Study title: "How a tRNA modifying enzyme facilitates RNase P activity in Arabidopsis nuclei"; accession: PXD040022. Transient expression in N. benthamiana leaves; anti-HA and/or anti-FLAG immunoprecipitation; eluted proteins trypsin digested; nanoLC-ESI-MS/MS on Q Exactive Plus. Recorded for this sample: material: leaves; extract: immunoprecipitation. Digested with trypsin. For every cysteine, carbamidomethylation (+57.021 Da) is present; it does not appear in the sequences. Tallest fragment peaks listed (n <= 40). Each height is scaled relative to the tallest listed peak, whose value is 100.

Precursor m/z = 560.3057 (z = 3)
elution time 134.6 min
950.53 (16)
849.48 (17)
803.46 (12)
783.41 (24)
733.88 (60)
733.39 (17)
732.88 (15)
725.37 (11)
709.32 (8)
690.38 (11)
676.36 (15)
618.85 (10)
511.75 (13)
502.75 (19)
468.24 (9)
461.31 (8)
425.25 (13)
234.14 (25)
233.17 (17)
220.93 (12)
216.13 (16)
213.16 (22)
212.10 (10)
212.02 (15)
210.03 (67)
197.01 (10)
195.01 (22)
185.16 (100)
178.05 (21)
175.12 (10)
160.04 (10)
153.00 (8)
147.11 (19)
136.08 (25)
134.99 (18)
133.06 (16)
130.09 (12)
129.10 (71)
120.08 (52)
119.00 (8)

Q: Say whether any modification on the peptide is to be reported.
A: No reportable modification.

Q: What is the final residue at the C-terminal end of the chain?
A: K = lysine.

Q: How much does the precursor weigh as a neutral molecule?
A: M = (m/z − 1.00728) × 3 = 1677.895 Da.

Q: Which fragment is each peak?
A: 147.11: y1 +K, 234.14: y2 +S, 461.31: y4 +KV, 690.38: y6 +ND, 803.46: y7 +L, 950.53: y8 +F, 618.85: y11++ +ASK, 676.36: y12++ +D, 733.88: y13++ +D, 783.41: y14++ +V, 213.16: b2 +LV, 129.10: y1-H2O, 130.09: y1-NH3, 216.13: y2-H2O, 725.37: y13-NH3++, 185.16: a2, 120.08: imm. F

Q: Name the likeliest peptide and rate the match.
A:
  LVDDASKFLNDKVSK (confident)

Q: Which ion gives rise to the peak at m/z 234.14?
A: The m/z 234.14 peak is y2, meaning the last 2 residues (SK), charge 1+.